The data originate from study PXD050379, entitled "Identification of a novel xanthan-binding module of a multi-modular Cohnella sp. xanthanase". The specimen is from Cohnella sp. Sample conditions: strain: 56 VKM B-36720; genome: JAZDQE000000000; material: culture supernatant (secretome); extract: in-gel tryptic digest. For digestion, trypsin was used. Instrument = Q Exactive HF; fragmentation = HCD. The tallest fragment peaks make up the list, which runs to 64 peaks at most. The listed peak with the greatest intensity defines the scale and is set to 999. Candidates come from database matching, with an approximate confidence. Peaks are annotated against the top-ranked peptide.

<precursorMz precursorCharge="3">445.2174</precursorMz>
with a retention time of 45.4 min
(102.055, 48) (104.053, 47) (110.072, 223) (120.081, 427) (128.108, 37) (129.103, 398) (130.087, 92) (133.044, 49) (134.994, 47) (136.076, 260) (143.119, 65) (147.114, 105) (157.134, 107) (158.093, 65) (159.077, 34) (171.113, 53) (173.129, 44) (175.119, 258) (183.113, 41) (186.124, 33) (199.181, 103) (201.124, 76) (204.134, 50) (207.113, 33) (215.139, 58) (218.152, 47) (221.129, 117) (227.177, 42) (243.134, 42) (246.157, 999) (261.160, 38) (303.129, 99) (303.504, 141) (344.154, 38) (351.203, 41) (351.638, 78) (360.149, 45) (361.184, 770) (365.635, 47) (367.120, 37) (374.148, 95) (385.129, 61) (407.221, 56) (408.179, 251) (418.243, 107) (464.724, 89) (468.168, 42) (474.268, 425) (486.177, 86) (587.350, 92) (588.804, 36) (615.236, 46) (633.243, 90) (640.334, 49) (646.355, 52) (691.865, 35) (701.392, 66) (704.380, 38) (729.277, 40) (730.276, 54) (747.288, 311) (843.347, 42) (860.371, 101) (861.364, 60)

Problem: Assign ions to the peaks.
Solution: [(175.119, "y1 +R"), (246.157, "y2 +A"), (361.184, "y3 +D"), (474.268, "y4 +L"), (587.350, "y5 +L"), (701.392, "y6 +N"), (351.203, "y6²⁺"), (385.129, "b3 +C(+57.02)SH"), (486.177, "b4 +T"), (633.243, "b5 +F"), (747.288, "b6 +N"), (374.148, "b6²⁺"), (860.371, "b7 +L"), (158.093, "y1-NH3"), (344.154, "y3-NH3"), (367.120, "b3-H2O"), (468.168, "b4-H2O"), (615.236, "b5-H2O"), (729.277, "b6-H2O"), (365.635, "b6-NH3²⁺"), (843.347, "b7-NH3"), (133.044, "a1"), (199.181, "internal-LL-CO"), (227.177, "internal-LL"), (110.072, "imm. H"), (120.081, "imm. F")]

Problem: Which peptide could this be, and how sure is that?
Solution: C(+57.02)SHTFNLLDAR (almost certain, 99%)